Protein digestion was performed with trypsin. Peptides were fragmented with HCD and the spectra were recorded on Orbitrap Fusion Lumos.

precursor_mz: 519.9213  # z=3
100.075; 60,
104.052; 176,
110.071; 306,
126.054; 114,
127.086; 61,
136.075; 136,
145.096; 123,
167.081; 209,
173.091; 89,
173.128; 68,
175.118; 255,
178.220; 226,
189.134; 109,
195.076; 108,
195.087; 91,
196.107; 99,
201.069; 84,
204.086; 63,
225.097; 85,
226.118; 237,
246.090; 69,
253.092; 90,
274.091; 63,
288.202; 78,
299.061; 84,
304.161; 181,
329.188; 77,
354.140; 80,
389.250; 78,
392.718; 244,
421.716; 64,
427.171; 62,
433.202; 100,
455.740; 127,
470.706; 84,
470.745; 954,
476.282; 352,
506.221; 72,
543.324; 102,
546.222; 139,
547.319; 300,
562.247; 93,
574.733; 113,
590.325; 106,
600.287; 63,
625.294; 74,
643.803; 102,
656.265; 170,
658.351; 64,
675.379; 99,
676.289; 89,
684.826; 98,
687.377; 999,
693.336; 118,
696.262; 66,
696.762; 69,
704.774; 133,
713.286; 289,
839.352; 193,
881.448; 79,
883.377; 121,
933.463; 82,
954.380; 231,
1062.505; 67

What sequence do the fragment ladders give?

Precursor record: m/z 519.9213 | charge 3+ | neutral mass 1556.742 Da.

From the C-terminus, the y series, with water plus one proton (19.018) as its origin:
y1 175.118: +156.100 = R
y2 288.202: +113.084 = L/I
y3 389.250: +101.048 = T
y4 476.282: +87.032 = S
y5 547.319: +71.037 = A
y6 675.379: +128.060 = Q
y8 933.463: +258.084 = a mass that would fit E + E
y9 1062.505: +129.042 = E
From the final y ion to the whole peptide (MH+): 495.24 = a stretch of undetermined residues

b series | from N-terminus | start H+ (1.007):
b2 173.091: +172.084 = a gap consistent with A + T
b 625.294: +452.203 = a stretch of undetermined residues
b 883.377: +258.083 = a mass that would fit E + E

Given the precursor mass, the b ion at 173.091 and the y ion at 1062.505 break bonds that are 323.16 apart: a stretch of undetermined residues

From these steps alone: [gap 172.084][gap 323.16]E[gap 258.083]QASTLR. Mass does not tell L from I, so L stands for either.

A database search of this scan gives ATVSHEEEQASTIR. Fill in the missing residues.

172.084 = AT (calculated 172.085)
323.16 = VSH (calculated 323.159)
258.083 = EE (calculated 258.085)
Calculated mass 1556.743 Da; observed 1556.742 Da.

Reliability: firm
Fragment ions: [(110.07, "immonium H"), (145.10, "a2"), (173.09, "b2"), (175.12, "y1"), (288.20, "y2"), (329.19, "y6-H2O++"), (354.14, "int(SHE)"), (389.25, "y3"), (476.28, "y4"), (506.22, "b9++"), (547.32, "y5"), (600.29, "y10++"), (625.29, "b6"), (643.80, "y11++"), (658.35, "y6-NH3"), (675.38, "y6"), (684.83, "y12-NH3++"), (693.34, "y12++"), (883.38, "b8"), (933.46, "y8"), (1062.51, "y9")]